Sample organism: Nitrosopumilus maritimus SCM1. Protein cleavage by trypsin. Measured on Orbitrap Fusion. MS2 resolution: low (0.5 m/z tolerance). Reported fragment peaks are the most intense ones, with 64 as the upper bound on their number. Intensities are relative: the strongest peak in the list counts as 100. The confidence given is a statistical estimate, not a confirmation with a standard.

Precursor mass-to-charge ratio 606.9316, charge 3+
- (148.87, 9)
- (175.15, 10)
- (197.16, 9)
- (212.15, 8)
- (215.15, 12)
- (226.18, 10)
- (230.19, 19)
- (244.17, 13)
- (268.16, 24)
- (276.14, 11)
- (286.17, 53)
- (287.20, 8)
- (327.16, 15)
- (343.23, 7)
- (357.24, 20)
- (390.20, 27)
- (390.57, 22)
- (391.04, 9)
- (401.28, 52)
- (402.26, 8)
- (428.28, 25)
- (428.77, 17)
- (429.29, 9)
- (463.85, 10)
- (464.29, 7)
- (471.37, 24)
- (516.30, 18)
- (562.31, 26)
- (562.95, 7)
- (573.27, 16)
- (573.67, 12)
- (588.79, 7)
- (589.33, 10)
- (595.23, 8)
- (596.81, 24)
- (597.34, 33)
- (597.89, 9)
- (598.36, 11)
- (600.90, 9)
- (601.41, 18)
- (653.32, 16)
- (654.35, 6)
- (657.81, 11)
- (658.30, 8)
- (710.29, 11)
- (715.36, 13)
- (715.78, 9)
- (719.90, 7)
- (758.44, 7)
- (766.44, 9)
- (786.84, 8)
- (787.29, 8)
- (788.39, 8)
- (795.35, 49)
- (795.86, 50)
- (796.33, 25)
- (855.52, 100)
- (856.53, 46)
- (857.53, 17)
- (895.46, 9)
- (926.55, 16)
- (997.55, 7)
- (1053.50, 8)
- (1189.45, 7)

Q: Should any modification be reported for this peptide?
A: Yes, specifically carbamidomethylation on C3 and carbamidomethylation on C6.

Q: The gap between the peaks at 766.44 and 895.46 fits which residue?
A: A difference of 129.02 is observed; it matches glutamate (E), residue mass 129.04.

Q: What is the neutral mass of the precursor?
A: Taking the proton mass 1.00728 off the m/z and then multiplying by 3 gives 1817.773 Da.

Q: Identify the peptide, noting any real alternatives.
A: TKC(+57.02)DTC(+57.02)GTELHDPER (confidence 0.99)

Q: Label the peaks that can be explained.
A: y1 +R (175.15) | y3 +PE (401.28) | y4 +D (516.30) | y5 +H (653.32) | y6 +L (766.44) | y7 +E (895.46) | y11^2 (657.81) | y12^2 +D (715.36) | y13^2 +C(+57.02) (795.35) | b2 +TK (230.19) | b3 +C(+57.02) (390.20) | b13^2 (758.44) | y2-18 (286.17) | b2-18 (212.15) | b5-17 (589.33) | y3 M+1 (402.26) | y5 M+1 (654.35)